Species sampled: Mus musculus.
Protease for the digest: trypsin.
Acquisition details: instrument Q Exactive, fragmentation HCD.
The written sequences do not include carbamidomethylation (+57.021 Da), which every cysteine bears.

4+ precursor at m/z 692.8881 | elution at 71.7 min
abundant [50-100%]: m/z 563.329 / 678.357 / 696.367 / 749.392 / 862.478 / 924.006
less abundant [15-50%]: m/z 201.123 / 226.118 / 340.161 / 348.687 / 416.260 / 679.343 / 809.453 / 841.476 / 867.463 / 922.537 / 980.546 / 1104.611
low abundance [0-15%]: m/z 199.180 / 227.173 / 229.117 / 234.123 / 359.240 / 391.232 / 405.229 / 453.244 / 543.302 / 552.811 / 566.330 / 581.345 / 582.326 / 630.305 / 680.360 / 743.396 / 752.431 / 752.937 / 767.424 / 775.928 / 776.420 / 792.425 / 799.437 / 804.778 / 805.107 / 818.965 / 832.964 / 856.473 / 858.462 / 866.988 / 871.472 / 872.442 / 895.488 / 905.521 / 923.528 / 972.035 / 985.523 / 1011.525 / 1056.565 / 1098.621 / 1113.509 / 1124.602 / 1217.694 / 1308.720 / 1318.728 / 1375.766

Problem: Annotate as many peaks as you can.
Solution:
ion	m/z
y3 +LAR	359.240
y4 +G	416.260
y5 +F	563.329
y6 +D	678.357
y7 +A	749.392
y8 +L	862.478
y9 +K(gg)	1104.611
y9++	552.811
y10 +I	1217.694
y12 +GT	1375.766
y13++ +K	752.431
y15++ +DD	867.463
y16++ +I	924.006
y17++ +L	980.546
y21+++	804.778
b2 +DL	229.117
b5 +KPQ	582.326
b6 +N	696.367
b6++	348.687
b7 +L	809.453
b7++	405.229
b8 +L	922.537
b14++	776.420
b15++ +I	832.964
y15-H2O++	858.462
y17-NH3++	972.035
b6-NH3	679.343
b7-NH3	792.425
a2	201.123
int LL-CO	199.180
int PQ	226.118
int LL	227.173
int PQN	340.161
int PQNL	453.244
int PQNLL	566.330
y13++ isotope	752.937
y21+++ isotope	805.107

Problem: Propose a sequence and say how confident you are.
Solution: {"DLKPQNLLIDDKGTIK(gg)LADFGLAR": "firm"}

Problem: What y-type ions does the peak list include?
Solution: y3, y4, y5, y6, y7, y8, y9, y10, y12, y13, y15, y16, y17 and y21.

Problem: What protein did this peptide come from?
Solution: Cyclin-dependent kinase 1 (Cdk1, P11440), residues 128 to 151; it is shared, with other genes numbering 1.

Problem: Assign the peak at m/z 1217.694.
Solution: That's y10 at m/z 1217.694, in other words the last 10 residues (IKLADFGLAR), charge 1+.

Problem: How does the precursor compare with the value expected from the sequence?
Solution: The m/z should be 692.8881 in theory, so the error is 0.0 ppm.